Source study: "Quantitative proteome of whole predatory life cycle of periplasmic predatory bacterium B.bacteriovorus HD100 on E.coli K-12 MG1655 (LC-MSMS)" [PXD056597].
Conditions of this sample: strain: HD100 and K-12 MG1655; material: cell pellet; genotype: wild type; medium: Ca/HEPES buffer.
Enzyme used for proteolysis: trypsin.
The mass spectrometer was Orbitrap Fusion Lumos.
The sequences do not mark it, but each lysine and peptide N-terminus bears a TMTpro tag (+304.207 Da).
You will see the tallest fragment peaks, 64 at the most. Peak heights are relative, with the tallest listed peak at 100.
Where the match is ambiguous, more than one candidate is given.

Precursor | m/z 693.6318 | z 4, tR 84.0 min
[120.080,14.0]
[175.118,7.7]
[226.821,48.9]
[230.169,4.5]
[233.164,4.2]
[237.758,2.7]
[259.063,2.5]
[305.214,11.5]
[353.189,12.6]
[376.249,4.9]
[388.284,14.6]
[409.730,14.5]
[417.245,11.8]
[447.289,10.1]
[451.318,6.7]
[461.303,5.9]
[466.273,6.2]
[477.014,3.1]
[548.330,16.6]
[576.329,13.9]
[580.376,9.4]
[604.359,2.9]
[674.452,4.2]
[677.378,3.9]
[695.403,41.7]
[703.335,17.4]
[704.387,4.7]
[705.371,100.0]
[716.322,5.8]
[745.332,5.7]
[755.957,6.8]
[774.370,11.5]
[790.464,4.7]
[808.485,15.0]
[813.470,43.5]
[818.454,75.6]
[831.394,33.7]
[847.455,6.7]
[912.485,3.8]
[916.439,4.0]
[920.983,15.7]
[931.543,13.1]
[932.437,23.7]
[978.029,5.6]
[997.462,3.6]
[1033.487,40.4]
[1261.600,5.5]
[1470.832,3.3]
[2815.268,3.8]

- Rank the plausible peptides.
  AAEELIFKDITTGAGNDIER
Est. probability: 99%

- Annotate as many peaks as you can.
  imm. F 120.080
y_1 175.118
cleaved tag 305.214
b_1 376.249
y_3 417.245
b_2 447.289
a_3 548.330
b_3 576.329
internal-FK 580.376
a_4 677.378
internal-FKD 695.403
y_6 703.335
b_4 705.371
b_8²⁺ 755.957
y_7 774.370
a_5 790.464
internal-IFKD 808.485
b_9²⁺ 813.470
b_5 818.454
y_8 831.394
y_13²⁺ 847.455
y_14²⁺ 920.983
b_6 931.543
y_9 932.437
y_10 1033.487
y_12 1261.600

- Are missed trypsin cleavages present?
  The chain stayed uncut after K8, which makes 1.